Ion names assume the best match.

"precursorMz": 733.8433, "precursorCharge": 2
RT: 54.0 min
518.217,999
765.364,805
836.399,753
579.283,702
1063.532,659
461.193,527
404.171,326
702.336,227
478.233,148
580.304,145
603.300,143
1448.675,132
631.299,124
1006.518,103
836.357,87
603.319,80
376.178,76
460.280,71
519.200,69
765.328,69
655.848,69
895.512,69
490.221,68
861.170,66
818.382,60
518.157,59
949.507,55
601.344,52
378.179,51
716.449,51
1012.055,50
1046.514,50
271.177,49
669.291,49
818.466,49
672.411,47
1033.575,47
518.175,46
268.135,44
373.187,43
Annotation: {"y4": 478.233, "y5 +T": 579.283, "y6 +W": 765.364, "y7 +A": 836.399, "y9 +GL": 1006.518, "y10 +G": 1063.532, "b3 +C(pyrocam)FI": 404.171, "b4 +G": 461.193, "b5 +G": 518.217, "b6 +L": 631.299, "b7 +A": 702.336, "y7-H2O": 818.382, "y10-NH3": 1046.514, "y11-NH3++": 580.304, "a3": 376.178, "a5": 490.221, "a6": 603.300}
Likeliest peptide: C(pyrocam)FIGGLAWTTSDR
Confidence in the match: favoured, 70%
Other candidates: another sequence or form - outside chance, 30%
Observed mass: 1465.672 Da

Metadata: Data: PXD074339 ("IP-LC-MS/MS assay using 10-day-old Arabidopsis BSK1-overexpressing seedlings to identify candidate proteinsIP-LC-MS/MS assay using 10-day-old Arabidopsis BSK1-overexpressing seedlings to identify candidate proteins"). Organism: Arabidopsis thaliana. The peptides come from proteins digested with trypsin. The peptide ions were fragmented by CID; the mass spectrometer was timsTOF Pro.